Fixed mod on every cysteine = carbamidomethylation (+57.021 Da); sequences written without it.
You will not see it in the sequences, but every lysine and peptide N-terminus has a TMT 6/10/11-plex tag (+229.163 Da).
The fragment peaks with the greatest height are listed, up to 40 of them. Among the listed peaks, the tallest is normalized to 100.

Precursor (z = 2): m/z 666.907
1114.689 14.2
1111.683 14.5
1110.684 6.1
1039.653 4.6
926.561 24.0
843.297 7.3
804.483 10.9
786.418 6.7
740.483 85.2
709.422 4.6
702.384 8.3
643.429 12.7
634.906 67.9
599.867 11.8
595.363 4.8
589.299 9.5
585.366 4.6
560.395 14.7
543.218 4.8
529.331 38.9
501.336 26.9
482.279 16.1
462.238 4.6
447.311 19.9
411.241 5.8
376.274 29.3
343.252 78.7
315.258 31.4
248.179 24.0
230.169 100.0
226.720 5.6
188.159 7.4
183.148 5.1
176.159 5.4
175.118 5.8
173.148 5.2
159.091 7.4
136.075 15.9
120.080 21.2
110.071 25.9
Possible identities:
  LWPM(ox)LAK (0.85)
  IWPM(ox)LAK (0.15)
I/L variants: identical fragment masses.
Calculated mass: 1331.8041 Da; Intensity explained: 69%; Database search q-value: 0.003; Precursor neutral mass: 1331.799 Da; Stretches of unproven order: P3-M4
Assigned peaks, assuming the first: immonium W 159.091, tag ion 230.169, a1 315.258, b1 343.252, y1 376.274, y2 447.311, a2 501.336, b2 529.331, y3 560.395, parent-64^2+ 634.906, y4-64 643.429, b4-64 709.422, y5-64 740.483, y5 804.483, y6-64 926.561

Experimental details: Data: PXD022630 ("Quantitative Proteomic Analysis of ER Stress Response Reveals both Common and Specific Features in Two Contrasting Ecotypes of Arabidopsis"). Taxonomy: Arabidopsis thaliana. Sample conditions: material: whole seedlings. Proteins were cut into peptides with trypsin. Instrument and fragmentation method: Q Exactive, HCD.